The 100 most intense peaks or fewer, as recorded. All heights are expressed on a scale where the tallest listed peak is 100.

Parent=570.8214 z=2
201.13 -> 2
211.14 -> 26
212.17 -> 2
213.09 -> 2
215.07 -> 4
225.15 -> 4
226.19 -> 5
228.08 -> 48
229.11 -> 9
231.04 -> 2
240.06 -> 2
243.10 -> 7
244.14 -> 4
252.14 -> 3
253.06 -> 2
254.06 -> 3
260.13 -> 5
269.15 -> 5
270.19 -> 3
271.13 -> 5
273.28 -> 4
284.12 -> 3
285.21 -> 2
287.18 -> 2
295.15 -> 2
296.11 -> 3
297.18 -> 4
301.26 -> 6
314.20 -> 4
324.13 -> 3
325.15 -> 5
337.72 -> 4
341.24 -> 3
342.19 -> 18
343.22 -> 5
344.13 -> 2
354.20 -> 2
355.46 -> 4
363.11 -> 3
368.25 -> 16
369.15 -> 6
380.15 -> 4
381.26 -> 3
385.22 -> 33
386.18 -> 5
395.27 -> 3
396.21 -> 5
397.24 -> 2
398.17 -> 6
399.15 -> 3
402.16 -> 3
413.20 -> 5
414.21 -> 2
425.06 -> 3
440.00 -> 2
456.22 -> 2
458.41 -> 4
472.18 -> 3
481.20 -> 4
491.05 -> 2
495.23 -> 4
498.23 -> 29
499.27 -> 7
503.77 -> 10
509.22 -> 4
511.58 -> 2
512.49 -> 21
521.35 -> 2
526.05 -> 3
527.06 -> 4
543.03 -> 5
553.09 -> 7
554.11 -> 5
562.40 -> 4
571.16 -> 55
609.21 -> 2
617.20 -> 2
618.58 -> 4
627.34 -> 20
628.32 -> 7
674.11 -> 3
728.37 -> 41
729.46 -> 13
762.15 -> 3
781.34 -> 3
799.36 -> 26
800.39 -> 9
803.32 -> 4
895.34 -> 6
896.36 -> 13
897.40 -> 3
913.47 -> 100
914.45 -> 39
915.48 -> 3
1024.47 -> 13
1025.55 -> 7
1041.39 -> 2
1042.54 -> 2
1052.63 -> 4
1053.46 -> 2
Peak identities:
385.22 → y3+
498.23 → y4+
627.34 → y5+
728.37 → y6+
799.36 → y7+
913.47 → y8+
228.08 → b2+
342.19 → b3+
413.20 → b4+
271.13 → y2-NH3+
368.25 → y3-NH3+
896.36 → y8-NH3+
1024.47 → y9-NH3+
512.49 → y9-H2O++
211.14 → b2-NH3+
324.13 → b3-H2O+
325.15 → b3-NH3+
396.21 → b4-NH3+
369.15 → y3-NH3+ isotope
386.18 → y3+ isotope
499.27 → y4+ isotope
628.32 → y5+ isotope
729.46 → y6+ isotope
800.39 → y7+ isotope
897.40 → y8-NH3+ isotope
914.45 → y8+ isotope
1025.55 → y9-NH3+ isotope
Candidates, best first: {"VQNATELPLR": "99%"}
Monoisotopic mass: 1139.6299 Da | Mass error: -1.4 ppm | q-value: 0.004 | Taxon: Bacillus subtilis | Observed mass: 1139.628 Da

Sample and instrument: Species of origin: Bacillus subtilis subsp. subtilis NCIB 3610 = ATCC 6051 = DSM 10. Conditions of this sample: strain: NCIB 3610; material: pellicle biofilm cells; time: 32 h. Digestion protease: trypsin. Fragmentation was carried out by HCD. MS2 resolution: low (0.5 m/z tolerance).